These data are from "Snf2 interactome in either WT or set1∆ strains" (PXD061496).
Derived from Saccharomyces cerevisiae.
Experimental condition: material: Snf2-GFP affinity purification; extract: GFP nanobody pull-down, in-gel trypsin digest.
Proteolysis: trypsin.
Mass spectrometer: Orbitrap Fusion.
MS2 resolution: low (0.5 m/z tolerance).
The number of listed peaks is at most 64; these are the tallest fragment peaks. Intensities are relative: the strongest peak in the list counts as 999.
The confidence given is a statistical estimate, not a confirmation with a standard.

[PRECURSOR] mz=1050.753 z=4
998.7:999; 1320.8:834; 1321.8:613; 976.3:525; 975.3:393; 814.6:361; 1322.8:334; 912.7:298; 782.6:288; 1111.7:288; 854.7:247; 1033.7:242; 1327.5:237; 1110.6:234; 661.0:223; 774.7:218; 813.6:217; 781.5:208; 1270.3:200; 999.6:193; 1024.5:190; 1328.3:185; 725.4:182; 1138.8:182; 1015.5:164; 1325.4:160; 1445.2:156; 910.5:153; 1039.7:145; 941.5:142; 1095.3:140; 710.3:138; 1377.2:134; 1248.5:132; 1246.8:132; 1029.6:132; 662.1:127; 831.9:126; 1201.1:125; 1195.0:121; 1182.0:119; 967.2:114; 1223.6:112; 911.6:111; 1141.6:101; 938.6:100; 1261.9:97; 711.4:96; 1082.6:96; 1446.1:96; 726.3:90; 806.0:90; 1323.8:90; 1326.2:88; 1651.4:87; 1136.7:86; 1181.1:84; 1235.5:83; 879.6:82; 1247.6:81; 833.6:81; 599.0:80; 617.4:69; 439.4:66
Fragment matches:
710.3,y5
781.5,y6 +A
910.5,y7 +E
1110.6,y9 +SI
1223.6,y10 +I
1320.8,y11 +P
774.7,y13²⁺ +VK
1246.8,y22²⁺
813.6,b7
1327.5,b24²⁺
661.0,y11²⁺ or b18³⁺
911.6,y7 iso1
1321.8,y11 iso1
Candidate peptides:
1. NPFNKPN[Deamidated]IETGENHN[Deamidated]GQSISNENDVKPISIEAPQFYR (less likely)
2. N[Deamidated]PFNKPNIETGENHN[Deamidated]GQSISNENDVKPISIEAPQFYR (less likely)
3. NPFN[Deamidated]KPNIETGENHN[Deamidated]GQSISNENDVKPISIEAPQFYR (less likely)
4. NPFNKPNIETGEN[Deamidated]HN[Deamidated]GQSISNENDVKPISIEAPQFYR (less likely)
Neutral mass: 4198.983 Da